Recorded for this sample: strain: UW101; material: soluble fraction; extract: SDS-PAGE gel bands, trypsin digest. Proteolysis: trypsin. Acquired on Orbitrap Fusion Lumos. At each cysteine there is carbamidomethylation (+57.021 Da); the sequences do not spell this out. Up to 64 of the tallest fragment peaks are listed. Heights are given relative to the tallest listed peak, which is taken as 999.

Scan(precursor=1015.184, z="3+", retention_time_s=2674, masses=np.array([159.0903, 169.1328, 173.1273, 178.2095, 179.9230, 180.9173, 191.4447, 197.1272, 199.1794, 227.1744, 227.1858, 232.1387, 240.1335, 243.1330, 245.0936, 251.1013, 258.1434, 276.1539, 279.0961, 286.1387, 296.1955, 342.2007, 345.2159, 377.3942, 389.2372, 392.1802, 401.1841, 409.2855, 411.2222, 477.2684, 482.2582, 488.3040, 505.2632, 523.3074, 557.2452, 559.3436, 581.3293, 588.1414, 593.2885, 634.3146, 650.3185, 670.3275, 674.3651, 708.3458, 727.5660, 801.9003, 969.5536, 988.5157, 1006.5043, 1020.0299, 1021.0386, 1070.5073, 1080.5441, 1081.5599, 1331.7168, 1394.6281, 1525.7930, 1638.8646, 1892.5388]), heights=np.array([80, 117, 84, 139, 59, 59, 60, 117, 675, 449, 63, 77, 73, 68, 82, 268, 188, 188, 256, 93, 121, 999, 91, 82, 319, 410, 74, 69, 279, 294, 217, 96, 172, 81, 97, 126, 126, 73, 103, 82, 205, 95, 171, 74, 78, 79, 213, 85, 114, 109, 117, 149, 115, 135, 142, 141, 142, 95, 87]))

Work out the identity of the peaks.
159.0903 = immonium W | 169.1328 = internal-PV-CO | 197.1272 = internal-PV | 199.1794 = a2 | 227.1744 = b2 | 243.1330 = internal-IE | 245.0936 = internal-PM[Oxidation] | 251.1013 = internal-DY-CO | 258.1434 = y2-H2O | 276.1539 = y2 | 279.0961 = internal-DY | 286.1387 = internal-VDA | 296.1955 = internal-PVV | 342.2007 = b3 | 389.2372 = y3 | 392.1802 = internal-IDY | 401.1841 = internal-GPM[Oxidation]V | 411.2222 = internal-PVVD | 477.2684 = a4 | 482.2582 = internal-PVVDA | 488.3040 = y4 | 505.2632 = b4 | 559.3436 = y5 | 581.3293 = internal-PVVDAV | 674.3651 = y6 | 969.5536 = y9 | 1020.0299 = y19(2+) | 1331.7168 = y12 | 1525.7930 = y14 | 1638.8646 = y15

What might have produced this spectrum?
  LIDYINSWGPM[Oxidation]VLGHAYQPVVDAVIEK: 99%

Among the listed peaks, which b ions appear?
b2, b3 and b4.

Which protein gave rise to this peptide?
Glutamate-1-semialdehyde 2,1-aminomutase (hemL, A5FIM3), residues 54 to 80.